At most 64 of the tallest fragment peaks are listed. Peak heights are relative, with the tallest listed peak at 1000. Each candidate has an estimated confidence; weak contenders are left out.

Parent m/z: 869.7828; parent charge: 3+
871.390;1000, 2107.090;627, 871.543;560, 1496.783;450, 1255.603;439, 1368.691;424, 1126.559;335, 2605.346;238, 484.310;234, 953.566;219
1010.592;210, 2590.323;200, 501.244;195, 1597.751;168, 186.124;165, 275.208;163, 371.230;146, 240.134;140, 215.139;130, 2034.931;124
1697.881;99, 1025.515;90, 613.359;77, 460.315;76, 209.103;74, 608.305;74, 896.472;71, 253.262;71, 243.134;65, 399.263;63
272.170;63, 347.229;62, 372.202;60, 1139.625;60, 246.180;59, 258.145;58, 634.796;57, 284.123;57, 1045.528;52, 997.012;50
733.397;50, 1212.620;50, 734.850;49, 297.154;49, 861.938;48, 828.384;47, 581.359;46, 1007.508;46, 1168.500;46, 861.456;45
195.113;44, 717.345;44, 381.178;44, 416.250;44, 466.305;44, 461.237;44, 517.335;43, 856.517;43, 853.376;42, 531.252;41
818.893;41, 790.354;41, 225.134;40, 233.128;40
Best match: GKWEPHTGHHTSLEGPPGEILTVK
Assignment confidence: 0.99
Mods: none
Chemical formula: C117H179N33O35
Calculated monoisotopic mass: 2606.3241 Da
Mass error: +0.9 ppm
Share of listed intensity explained: 32%
Bond coverage: 12 of 23
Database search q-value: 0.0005
Observed mass: 2606.327 Da
Residues whose order the peaks leave open: G1-K2, P5-T11, S12-L13, P17-E19, V23-K24
Explained peaks: b2 = 186.124, y2 = 246.180, int. EGP = 284.123, y3 = 347.229, y7-18^2 = 371.230, b3 = 372.202, int. EGPP = 381.178, y4 = 460.315, b4 = 501.244, b11^2 = 634.796, b6-18 = 717.345, b13^2 = 734.850, b15-18^2 = 818.893, y8 = 856.517, y9 = 953.566, y19-17^2 = 997.012, y10 = 1010.592, y20-17^2 = 1045.528, y11 = 1139.625, b14 = 1597.751, y16-17 = 1697.881, b19 = 2034.931, y20 = 2107.090

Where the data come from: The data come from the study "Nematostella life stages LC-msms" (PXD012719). Taxon: Nematostella vectensis. Proteins were proteolysed with trypsin. Mass spectrometer: Q Exactive. The peak lists were processed by MaxQuant, which moves fragments of known charge to their 1+ m/z.